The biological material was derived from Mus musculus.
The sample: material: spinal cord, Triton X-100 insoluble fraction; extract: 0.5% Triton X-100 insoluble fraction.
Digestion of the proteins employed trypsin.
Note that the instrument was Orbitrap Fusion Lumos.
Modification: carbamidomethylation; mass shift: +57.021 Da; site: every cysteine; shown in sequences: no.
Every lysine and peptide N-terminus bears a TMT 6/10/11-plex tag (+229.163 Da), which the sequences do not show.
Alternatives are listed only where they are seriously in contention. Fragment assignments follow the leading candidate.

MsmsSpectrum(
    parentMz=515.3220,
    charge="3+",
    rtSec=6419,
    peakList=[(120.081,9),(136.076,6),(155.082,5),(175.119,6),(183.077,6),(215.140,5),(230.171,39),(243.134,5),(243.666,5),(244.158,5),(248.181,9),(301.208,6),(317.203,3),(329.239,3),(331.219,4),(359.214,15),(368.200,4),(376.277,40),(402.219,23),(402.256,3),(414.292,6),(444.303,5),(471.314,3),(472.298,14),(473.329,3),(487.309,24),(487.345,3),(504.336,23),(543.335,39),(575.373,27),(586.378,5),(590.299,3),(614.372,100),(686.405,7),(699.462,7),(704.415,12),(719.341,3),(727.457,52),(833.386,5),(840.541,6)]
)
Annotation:
376.277 y(1)+
504.336 y(2)+
575.373 y(3)+
704.415 y(4)+
359.214 b(1)+
472.298 b(2)+
543.335 b(3)+
614.372 b(4)+
727.457 b(5)+
840.541 b(6)+
487.309 y(2)-NH3+
244.158 y(2)-NH3++
686.405 y(4)-H2O+
331.219 a(1)+
444.303 a(2)+
586.378 a(4)+
699.462 a(5)+
215.140 int LE-CO
243.134 int LE
230.171 tag ion
Potential peptides: {"ELAALLEAQK": "near certain, 99%"}
Modifications: only the fixed ones
Monoisotopic mass: 1542.9387 Da
Bonds covered: 9 of 9
Observed mass: 1542.944 Da
Residues whose order the peaks leave open: none